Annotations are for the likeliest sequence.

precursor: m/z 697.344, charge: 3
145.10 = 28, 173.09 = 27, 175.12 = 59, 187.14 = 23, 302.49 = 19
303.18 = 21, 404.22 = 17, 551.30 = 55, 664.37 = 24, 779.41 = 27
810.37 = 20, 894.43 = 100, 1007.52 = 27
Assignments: 175.12 (y1), 303.18 (y3), 404.22 (y4), 551.30 (y5), 664.37 (y6), 779.41 (y7), 894.43 (y8), 1007.52 (y9), 173.09 (b2), 810.37 (b9), 145.10 (a2)
Ranking:
#1 TADAHATAATATLDDLFTGAR | high
Molecular formula: C88H140N26O33
Monoisotopic mass: 2089.0076 Da
Share of listed intensity explained: 91%
Bond coverage: 10 of 20
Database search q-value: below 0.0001
Order not fixed by the main ion series: T1-A2, D3-A9, T10-T12, G19-A20

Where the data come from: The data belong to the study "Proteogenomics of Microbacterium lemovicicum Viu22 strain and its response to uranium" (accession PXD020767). The material is from Microbacterium sp. LEw-1055. Experimental condition: strain: Viu22. The digesting enzyme was trypsin. Which instrument? Q Exactive HF.